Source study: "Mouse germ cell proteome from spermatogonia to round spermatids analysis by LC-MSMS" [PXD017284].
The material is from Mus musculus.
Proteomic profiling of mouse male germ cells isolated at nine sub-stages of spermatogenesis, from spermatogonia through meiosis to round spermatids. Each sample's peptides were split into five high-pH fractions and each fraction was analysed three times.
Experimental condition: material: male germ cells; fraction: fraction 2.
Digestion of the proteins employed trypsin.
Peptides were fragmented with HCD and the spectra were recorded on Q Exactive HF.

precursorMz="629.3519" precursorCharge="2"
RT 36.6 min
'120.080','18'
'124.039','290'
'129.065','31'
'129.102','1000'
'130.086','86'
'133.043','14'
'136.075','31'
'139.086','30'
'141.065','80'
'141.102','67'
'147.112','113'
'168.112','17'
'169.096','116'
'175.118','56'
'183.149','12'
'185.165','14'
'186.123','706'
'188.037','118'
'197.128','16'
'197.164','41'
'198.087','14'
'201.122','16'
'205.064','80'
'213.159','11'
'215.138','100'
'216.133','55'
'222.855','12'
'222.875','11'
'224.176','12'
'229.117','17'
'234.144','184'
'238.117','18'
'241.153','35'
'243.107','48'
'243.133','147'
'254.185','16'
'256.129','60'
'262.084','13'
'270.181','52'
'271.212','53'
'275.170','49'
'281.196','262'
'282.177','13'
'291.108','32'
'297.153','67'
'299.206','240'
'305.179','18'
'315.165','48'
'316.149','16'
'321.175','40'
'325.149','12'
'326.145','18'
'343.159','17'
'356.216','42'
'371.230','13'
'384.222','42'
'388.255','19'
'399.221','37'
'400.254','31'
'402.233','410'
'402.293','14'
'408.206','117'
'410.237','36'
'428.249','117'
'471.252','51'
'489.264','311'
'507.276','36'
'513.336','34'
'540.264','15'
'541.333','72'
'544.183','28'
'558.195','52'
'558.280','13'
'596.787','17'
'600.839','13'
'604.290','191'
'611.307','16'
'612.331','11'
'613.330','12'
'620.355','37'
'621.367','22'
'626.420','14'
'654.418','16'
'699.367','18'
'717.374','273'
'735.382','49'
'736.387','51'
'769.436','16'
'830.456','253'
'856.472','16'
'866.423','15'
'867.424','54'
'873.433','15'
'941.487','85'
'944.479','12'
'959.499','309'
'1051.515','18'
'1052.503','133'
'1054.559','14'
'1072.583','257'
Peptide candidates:
1. GKIEILDSPASK | high
Elemental formula: C55H96N14O19
Calculated mass: 1256.6976 Da
Explained intensity: 73%
Bond coverage: 11 of 11
Observed mass: 1256.689 Da
Residues the ladder does not order: none
Labelled peaks: y1+ at 147.112, y2+ at 234.144, y3+ at 305.179, y4+ at 402.233, y5+ at 489.264, y6+ at 604.290, y7+ at 717.374, y8+ at 830.456, y9+ at 959.499, y10+ at 1072.583, y11++ at 600.839, b2+ at 186.123, b3+ at 299.206, b4+ at 428.249, b5+ at 541.333, b6+ at 654.418, b7+ at 769.436, b8+ at 856.472, y1-H2O+ at 129.102, y1-NH3+ at 130.086, y2-H2O+ at 216.133, y4-H2O+ at 384.222, y5-H2O+ at 471.252, y7-H2O+ at 699.367, y9-H2O+ at 941.487, b2-H2O+ at 168.112, b2-NH3+ at 169.096, b3-H2O+ at 281.196, b3-NH3+ at 282.177, b4-H2O+ at 410.237, a3+ at 271.212, a4+ at 400.254, a5+ at 513.336, a6+ at 626.420, int(LD-CO) at 201.122, int(IE-CO) at 215.138, int(LD) at 229.117, int(SPA-H2O) at 238.117, int(IE) at 243.133, int(SPA) at 256.129, int(LDS) at 316.149, int(SPAS) at 343.159, int(IEI) at 356.216, int(KIE) at 371.230
Probable second peptide in the scan: GM[+15.9949]GGAMDLVSSSK [z=2] - b2+ at 205.064, b3+ at 262.084, y3+ at 321.175, y4+ at 408.206, y5+ at 507.276, y6+ at 620.355, y7+ at 735.382, y8+ at 866.423